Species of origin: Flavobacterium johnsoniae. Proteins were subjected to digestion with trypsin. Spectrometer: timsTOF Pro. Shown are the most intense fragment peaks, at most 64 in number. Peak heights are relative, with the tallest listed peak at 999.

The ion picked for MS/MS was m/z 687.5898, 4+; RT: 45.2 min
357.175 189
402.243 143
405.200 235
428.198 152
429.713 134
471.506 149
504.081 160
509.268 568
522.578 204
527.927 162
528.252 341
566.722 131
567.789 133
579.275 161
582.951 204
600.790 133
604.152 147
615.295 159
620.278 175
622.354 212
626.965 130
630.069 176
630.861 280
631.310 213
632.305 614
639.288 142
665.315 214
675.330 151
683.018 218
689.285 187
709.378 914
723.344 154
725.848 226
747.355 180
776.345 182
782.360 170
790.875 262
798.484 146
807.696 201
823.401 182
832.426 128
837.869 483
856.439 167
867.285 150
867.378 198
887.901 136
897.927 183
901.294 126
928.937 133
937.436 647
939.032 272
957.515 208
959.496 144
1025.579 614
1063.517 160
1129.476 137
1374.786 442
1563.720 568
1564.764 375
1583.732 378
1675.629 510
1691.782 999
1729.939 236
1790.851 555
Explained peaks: 509.27 = y5 | 622.35 = y6 | 709.38 = y7 | 957.52 = y9 | 823.40 = b7 | 1563.72 = b13 | 782.36 = b13^2 | 1691.78 = b14 | 1790.85 = b15 | 631.31 = b16^3 | 1063.52 = b18^2 | 837.87 = b14-NH3^2 | 937.44 = b16-H2O^2
Peptide: YSTEKDVFDHLNNQVTFSLGASFK
Confidence in the match: good, 90%
Modifications: none | Formula: C124H183N31O40 | Error: +2.3 ppm | Explained intensity: 35% | Bond coverage: 8 of 23 | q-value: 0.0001 | Protein match: Outer membrane protein beta-barrel domain-containing protein (SAMN05444388_10882, A0A1M5RBA5) | Protein positions: 152-175 | Taxon: Flavobacterium johnsoniae | Measured neutral mass: 2746.330 Da | Residues whose order the peaks leave open: Y1-V7, F8-N13, G20-K24